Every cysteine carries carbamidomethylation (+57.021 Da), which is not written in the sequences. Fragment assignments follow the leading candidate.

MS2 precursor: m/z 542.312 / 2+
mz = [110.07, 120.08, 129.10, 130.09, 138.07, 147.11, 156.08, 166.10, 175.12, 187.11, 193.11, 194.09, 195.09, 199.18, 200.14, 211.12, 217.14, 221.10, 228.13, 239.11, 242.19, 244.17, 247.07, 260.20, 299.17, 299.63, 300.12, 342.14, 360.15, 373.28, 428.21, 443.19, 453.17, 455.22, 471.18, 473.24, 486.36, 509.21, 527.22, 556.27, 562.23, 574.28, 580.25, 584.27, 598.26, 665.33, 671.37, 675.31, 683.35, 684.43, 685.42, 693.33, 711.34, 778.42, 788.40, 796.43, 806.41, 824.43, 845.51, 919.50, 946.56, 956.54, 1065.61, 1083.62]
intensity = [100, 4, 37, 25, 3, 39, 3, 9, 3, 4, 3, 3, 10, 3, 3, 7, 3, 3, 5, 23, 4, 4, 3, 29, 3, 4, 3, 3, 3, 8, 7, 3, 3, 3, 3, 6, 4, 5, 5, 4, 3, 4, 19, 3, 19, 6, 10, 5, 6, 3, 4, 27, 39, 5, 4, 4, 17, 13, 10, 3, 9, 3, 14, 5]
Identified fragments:
mz,ion
147.11,y1 +K
260.20,y2 +L
373.28,y3 +I
486.36,y4 +L
845.51,y8
946.56,y9 +T
239.11,b2 +HT
527.22,b5 +SNS
598.26,b6 +A
299.63,b6++
711.34,b7 +L
824.43,b8 +I
129.10,y1-H2O
130.09,y1-NH3
242.19,y2-H2O
221.10,b2-H2O
509.21,b5-H2O
580.25,b6-H2O
693.33,b7-H2O
806.41,b8-H2O
919.50,b9-H2O
211.12,a2
683.35,a7
796.43,a8
1083.62,precursor
360.15,internal SNSA
110.07,imm(H)
Candidates:
- HTSNSALILK [99%]
Mods: none; Chemical formula: C47H82N14O15; Explained intensity: 74%; Bonds covered: 7 of 9; Protein: Glia maturation factor beta (LOC118280512, A0A2H1VRU8); Protein's organism: Spodoptera frugiperda; Measured neutral mass: 1082.609 Da; Residues whose order the peaks leave open: S3-S5

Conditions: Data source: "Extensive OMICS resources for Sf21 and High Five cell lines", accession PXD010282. The study covers Spodoptera frugiperda and Trichoplusia ni. Conditions of this sample: strain: Sf21; material: cells; extract: tryptic peptides, high pH reversed-phase prefractionated; method: MaxQuant Andromeda peak list, HCD FTMS. Digested with trypsin. Fragment peaks have been charge-reduced to 1+ wherever their charge could be determined.